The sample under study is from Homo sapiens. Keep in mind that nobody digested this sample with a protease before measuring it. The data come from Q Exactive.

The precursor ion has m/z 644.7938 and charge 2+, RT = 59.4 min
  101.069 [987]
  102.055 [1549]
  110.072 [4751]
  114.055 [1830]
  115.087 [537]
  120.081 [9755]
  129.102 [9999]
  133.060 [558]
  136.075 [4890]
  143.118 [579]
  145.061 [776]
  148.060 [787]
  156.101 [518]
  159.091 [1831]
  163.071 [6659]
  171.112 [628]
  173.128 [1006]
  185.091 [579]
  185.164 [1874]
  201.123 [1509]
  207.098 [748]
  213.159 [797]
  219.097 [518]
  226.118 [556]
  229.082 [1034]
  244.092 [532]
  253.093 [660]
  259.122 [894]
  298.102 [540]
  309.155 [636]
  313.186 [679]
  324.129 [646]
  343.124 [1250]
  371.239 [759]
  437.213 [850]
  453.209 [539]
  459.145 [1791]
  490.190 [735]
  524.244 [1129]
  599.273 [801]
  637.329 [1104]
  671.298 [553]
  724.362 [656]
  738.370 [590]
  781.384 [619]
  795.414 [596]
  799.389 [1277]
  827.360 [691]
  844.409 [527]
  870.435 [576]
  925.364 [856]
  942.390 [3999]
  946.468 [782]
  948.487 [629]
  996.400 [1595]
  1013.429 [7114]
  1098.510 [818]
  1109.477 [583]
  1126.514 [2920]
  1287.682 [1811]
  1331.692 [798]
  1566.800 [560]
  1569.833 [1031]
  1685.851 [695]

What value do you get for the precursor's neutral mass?
1287.573 Da, obtained as 2 × (m/z − 1.00728).

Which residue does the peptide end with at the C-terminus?
G, glycine.

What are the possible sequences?
[Acetyl]-ADNFSLHDALSG
Confidence in the match: near certain, 99%
Next best: none

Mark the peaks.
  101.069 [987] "unassigned"
  102.055 [1549] "unassigned"
  110.072 [4751] "Imm-H"
  114.055 [1830] "b1"
  115.087 [537] "unassigned"
  120.081 [9755] "Imm-F"
  129.102 [9999] "unassigned"
  133.060 [558] "unassigned"
  136.075 [4890] "unassigned"
  143.118 [579] "unassigned"
  145.061 [776] "y2-H2O"
  148.060 [787] "unassigned"
  156.101 [518] "unassigned"
  159.091 [1831] "unassigned"
  163.071 [6659] "y2"
  171.112 [628] "unassigned"
  173.128 [1006] "int. SL-CO"
  185.091 [579] "unassigned"
  185.164 [1874] "unassigned"
  201.123 [1509] "int. SL"
  207.098 [748] "unassigned"
  213.159 [797] "unassigned"
  219.097 [518] "unassigned"
  226.118 [556] "unassigned"
  229.082 [1034] "b2"
  244.092 [532] "unassigned"
  253.093 [660] "int. HD"
  259.122 [894] "unassigned"
  298.102 [540] "unassigned"
  309.155 [636] "unassigned"
  313.186 [679] "unassigned"
  324.129 [646] "int. HDA"
  343.124 [1250] "b3"
  371.239 [759] "unassigned"
  437.213 [850] "int. LHDA"
  453.209 [539] "int. SLHD"
  459.145 [1791] "unassigned"
  490.190 [735] "b4"
  524.244 [1129] "unassigned"
  599.273 [801] "y6"
  637.329 [1104] "unassigned"
  671.298 [553] "unassigned"
  724.362 [656] "unassigned"
  738.370 [590] "unassigned"
  781.384 [619] "y8-H2O"
  795.414 [596] "unassigned"
  799.389 [1277] "y8"
  827.360 [691] "b7"
  844.409 [527] "unassigned"
  870.435 [576] "unassigned"
  925.364 [856] "b8-NH3"
  942.390 [3999] "b8"
  946.468 [782] "y9"
  948.487 [629] "unassigned"
  996.400 [1595] "b9-NH3"
  1013.429 [7114] "b9"
  1098.510 [818] "unassigned"
  1109.477 [583] "b10-NH3"
  1126.514 [2920] "b10"
  1287.682 [1811] "unassigned"
  1331.692 [798] "unassigned"
  1566.800 [560] "unassigned"
  1569.833 [1031] "unassigned"
  1685.851 [695] "unassigned"

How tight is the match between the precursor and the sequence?
The computed m/z is 644.7938; the error is therefore -0.1 ppm.

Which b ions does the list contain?
b1, b2, b3, b4, b7, b8, b9 and b10.

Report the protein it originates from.
Galectin-3 (LGALS3, P17931), residues 2 to 13.

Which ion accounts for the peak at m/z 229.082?
The ion b2 gives the peak at m/z 229.082; it corresponds to the first 2 residues (AD), charge 1+.